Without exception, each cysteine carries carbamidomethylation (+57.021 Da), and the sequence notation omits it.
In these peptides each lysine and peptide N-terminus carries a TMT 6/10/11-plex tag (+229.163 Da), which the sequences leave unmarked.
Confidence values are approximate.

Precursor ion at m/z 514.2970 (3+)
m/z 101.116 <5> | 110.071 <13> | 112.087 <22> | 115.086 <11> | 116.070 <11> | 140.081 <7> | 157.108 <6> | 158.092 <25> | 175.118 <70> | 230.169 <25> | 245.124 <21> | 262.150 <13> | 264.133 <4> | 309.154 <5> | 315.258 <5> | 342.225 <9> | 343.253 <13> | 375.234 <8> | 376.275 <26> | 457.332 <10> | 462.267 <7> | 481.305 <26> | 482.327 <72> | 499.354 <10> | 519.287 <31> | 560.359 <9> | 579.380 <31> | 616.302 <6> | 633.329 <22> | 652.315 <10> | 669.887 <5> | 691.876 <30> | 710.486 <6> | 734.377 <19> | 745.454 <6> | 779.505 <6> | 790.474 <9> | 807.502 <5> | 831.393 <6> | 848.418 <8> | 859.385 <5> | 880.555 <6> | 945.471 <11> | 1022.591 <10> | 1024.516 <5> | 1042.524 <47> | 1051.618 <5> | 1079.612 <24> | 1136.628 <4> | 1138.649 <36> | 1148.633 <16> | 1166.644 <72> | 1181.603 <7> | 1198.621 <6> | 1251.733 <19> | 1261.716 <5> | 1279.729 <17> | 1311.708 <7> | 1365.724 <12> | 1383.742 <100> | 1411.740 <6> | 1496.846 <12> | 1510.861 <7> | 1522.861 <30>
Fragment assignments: 175.12: y(1) +R, 262.15: y(2) +S, 375.23: y(3) +I, 462.27: y(4) +S, 519.29: y(5) +G, 633.33: y(6) +N, 734.38: y(7) +T, 848.42: y(8) +N, 945.47: y(9) +P, 1042.52: y(10) +P, 1198.62: y(11) +R, 343.25: b(1) +I, 499.35: b(2) +R, 807.50: b(5) +PPN, 1022.59: b(7) +TN, 1079.61: b(8) +G, 1166.64: b(9) +S, 1279.73: b(10) +I, 157.11: y(1)-H2O, 158.09: y(1)-NH3, 245.12: y(2)-NH3, 616.30: y(6)-NH3, 831.39: y(8)-NH3, 1024.52: y(10)-H2O, 1181.60: y(11)-NH3, 482.33: b(2)-NH3, 579.38: b(3)-NH3, 790.47: b(5)-NH3, 1148.63: b(9)-H2O, 1261.72: b(10)-H2O, 315.26: a(1), 779.51: a(5), 1051.62: a(8), 1138.65: a(9), 1251.73: a(10), 309.15: int(PPN), 112.09: imm R-NH3, 230.17: cleaved tag
Plausible peptides:
  IRPPNTNGSISR, probability 99%
Mods: only the fixed ones; Calculated monoisotopic mass: 1539.8684 Da; Neutral mass: 1539.869 Da; Order taken from the database: none

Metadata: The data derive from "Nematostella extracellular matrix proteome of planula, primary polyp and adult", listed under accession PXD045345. The biological source of the sample is Nematostella vectensis. Sample details: material: decellularized mesoglea (extracellular matrix). Proteolysis: trypsin. For these measurements the instrument was Q Exactive.